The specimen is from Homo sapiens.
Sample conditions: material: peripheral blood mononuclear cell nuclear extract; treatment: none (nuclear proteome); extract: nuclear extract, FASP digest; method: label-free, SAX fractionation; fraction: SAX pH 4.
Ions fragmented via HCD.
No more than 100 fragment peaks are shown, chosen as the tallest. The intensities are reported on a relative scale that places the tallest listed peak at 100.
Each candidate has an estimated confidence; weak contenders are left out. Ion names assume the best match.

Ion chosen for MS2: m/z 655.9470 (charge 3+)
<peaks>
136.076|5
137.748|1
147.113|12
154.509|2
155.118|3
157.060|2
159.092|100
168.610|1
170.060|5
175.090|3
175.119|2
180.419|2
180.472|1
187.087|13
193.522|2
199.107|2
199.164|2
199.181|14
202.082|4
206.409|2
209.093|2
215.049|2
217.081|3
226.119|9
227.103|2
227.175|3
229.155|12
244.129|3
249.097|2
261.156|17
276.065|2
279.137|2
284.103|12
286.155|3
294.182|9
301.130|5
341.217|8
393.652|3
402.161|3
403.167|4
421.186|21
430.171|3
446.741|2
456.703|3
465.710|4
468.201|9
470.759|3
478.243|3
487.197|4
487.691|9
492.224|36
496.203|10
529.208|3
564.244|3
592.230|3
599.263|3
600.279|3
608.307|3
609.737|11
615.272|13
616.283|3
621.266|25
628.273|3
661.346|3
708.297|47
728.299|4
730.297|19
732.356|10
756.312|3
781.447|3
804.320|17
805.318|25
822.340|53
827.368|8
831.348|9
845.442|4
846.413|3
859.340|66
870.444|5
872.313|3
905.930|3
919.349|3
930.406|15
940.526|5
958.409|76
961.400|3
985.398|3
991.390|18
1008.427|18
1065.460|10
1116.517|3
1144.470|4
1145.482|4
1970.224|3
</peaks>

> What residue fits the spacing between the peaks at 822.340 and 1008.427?
A difference of 186.087 is observed; it matches tryptophan (W), residue mass 186.079.

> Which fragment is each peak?
mz,ion
147.113,y1+
159.092,imm W
175.090,a2+
202.082,internal NS
217.081,internal SE
244.129,y2-NH3+
261.156,y2+
286.155,internal VW
301.130,internal WN
402.161,internal NSEA
421.186,y3+
430.171,b7++
468.201,b4+
492.224,y4+
496.203,y8-NH3++
615.272,b5+
621.266,y5+
708.297,y6+
730.297,b6+
805.318,y7-NH3+
822.340,y7+
831.348,a7+
859.340,b7+
958.409,b8+
991.390,y8-NH3+
1008.427,y8+

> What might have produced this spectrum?
#1 MAQHFDEVWNSEAC[+57.0215]NK [0.99]